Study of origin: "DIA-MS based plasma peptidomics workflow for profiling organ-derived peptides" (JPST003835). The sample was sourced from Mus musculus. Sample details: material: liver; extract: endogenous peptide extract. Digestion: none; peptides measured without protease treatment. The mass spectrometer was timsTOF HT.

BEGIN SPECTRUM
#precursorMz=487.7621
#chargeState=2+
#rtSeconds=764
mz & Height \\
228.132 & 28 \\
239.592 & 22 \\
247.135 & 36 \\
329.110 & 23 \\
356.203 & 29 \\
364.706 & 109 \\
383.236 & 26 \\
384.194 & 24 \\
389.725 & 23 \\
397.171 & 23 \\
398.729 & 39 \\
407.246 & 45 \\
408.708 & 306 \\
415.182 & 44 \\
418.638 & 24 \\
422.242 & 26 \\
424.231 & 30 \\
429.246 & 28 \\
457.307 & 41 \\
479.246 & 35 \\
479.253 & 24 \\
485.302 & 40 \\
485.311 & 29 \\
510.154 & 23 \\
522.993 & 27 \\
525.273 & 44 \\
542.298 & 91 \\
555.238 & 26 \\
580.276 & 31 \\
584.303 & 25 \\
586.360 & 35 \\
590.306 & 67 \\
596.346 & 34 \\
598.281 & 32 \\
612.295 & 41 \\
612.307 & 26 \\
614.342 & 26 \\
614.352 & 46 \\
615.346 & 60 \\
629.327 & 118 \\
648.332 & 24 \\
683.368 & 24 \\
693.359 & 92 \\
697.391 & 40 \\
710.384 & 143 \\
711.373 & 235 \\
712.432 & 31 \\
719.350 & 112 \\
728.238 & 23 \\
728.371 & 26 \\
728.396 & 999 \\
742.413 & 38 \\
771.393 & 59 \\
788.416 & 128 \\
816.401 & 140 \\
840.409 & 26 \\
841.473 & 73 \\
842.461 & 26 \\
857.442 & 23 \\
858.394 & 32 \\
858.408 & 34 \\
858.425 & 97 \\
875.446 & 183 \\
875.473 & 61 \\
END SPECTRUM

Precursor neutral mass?
973.510 Da, calculated as (m/z − 1.00728) × 2.

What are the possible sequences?
#1 VSKGLENID: almost certain, 99%

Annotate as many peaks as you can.
b7 = 728.40 | b7-NH3 = 711.37 | y8 = 875.45 | b7-H2O = 710.38 | y7 = 788.42 | b7²⁺ = 364.71 | y8-NH3 = 858.43 | b8 = 841.47 | y7-NH3 = 771.39 | b6 = 614.35 | a6 = 586.36 | precursor-NH3²⁺ = 479.25 | b6-H2O = 596.35 | b5 = 485.31 | y8-H2O = 857.44

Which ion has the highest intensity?
For m/z 728.396, the assignment is b7: the first 7 residues (VSKGLEN), charge 1+.

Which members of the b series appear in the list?
b5, b6, b7 and b8.

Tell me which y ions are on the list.
y7 and y8.